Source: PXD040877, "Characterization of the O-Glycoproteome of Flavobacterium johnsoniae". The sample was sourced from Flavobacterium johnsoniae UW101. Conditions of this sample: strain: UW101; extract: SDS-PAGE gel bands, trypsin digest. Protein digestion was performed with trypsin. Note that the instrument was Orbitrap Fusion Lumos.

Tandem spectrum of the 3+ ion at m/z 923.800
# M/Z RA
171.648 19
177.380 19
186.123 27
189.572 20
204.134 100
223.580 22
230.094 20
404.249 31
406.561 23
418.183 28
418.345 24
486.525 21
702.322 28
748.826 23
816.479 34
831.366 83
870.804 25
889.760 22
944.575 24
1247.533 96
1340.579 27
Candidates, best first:
1) MGVREEEPGFDFNGFLKEVIASIGK	fairly confident
Chemical formula: C125H193N31O38S
Share of listed intensity explained: 59%
Bond coverage: 7 of 24
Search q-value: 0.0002
Taxon: Flavobacterium johnsoniae
Precursor neutral mass: 2768.378 Da
Assignments: y2 (204.134), b11 (1247.533), b7 (831.366), y8 (816.479), y4 (404.249), b6 (702.322), y2-H2O (186.123), y9 (944.575)